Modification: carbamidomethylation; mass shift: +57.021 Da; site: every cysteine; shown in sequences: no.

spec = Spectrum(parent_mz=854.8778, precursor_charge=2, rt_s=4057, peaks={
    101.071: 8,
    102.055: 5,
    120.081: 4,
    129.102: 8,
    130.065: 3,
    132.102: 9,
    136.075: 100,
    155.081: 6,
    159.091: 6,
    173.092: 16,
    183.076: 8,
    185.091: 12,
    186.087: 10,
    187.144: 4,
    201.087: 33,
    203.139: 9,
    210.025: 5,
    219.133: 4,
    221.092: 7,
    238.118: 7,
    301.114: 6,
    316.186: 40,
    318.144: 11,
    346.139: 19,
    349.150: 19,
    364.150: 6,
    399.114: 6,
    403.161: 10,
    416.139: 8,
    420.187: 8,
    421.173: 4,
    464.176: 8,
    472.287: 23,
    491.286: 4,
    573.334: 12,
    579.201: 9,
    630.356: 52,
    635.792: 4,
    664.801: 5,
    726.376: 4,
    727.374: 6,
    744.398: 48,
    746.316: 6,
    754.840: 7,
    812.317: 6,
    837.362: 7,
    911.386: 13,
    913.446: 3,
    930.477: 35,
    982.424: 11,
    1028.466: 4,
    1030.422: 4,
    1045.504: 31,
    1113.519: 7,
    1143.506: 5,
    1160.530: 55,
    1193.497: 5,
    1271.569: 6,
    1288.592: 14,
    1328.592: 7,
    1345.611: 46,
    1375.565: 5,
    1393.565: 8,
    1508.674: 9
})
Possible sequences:
* EAYGQDDWNGTRPSL	high
Modified residues: none
Formula: C73H105N21O27
Precursor mass error: -4.6 ppm
Bond coverage: 13 of 14
Protein's organism: Homo sapiens
Precursor neutral mass: 1707.741 Da
Interpreted peaks:
- immonium Q, 101.071
- a1, 102.055
- y1, 132.102
- immonium Y, 136.075
- immonium W, 159.091
- a2, 173.092
- b2-H2O, 183.076
- internal PS, 185.091
- internal GQ, 186.087
- b2, 201.087
- y2, 219.133
- internal YG, 221.092
- internal GQD, 301.114
- y3, 316.186
- b3-H2O, 346.139
- internal YGQ, 349.150
- b3, 364.150
- b4-H2O, 403.161
- internal GQDD, 416.139
- internal AYGQ, 420.187
- b4, 421.173
- internal YGQD, 464.176
- y4, 472.287
- y5, 573.334
- y6, 630.356
- y11-H2O 2+, 635.792
- y12-NH3 2+, 664.801
- y7-NH3, 727.374
- y7, 744.398
- y13 2+, 754.840
- y8-NH3, 913.446
- y8, 930.477
- y9, 1045.504
- y10-NH3, 1143.506
- y10, 1160.530
- y11-NH3, 1271.569
- y11, 1288.592
- y12-NH3, 1328.592
- y12, 1345.611
- b12-H2O, 1375.565
- b12, 1393.565
- y13, 1508.674

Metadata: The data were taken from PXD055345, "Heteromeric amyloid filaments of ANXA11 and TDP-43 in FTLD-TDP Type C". Sample from Homo sapiens. Sample details: material: prefrontal cortex, sarkosyl-insoluble filament extract; clinical group: FTLD-TDP type C; extract: sarkosyl-insoluble, chymotrypsin digest; fraction: 2. The peptides come from proteins digested with chymotrypsin. These are HCD spectra acquired on Q Exactive Plus.